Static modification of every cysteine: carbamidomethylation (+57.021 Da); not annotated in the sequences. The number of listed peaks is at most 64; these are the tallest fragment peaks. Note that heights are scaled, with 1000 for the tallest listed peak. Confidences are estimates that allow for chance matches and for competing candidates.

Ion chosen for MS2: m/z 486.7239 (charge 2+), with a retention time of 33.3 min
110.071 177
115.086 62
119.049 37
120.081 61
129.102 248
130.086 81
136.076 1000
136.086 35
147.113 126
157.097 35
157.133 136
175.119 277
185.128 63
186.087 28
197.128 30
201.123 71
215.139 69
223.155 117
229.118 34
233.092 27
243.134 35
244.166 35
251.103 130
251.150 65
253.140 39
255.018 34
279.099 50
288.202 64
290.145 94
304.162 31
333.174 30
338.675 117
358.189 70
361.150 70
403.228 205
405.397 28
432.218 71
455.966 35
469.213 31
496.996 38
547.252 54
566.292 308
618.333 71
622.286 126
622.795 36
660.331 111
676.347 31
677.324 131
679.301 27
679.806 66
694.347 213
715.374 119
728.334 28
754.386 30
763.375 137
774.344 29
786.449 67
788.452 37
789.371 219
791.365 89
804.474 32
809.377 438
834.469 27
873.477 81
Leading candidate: YDQYIDR
Match confidence: 99%
Elemental formula: C43H61N11O15; Theoretical neutral mass: 971.4349 Da; Intensity explained: 49%; Order not shown by the fragments: none
Fragment matches:
175.119: y(1)
290.145: y(2)
403.228: y(3)
566.292: y(4)
694.347: y(5)
809.377: y(6)
279.099: b(2)
676.347: y(5)-H2O
677.324: y(5)-NH3
338.675: y(5)-H2O++
791.365: y(6)-H2O
251.103: a(2)
201.123: int. ID-CO
229.118: int. ID
136.076: imm(Y)

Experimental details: The specimen is from Homo sapiens. Peptides were fragmented with HCD.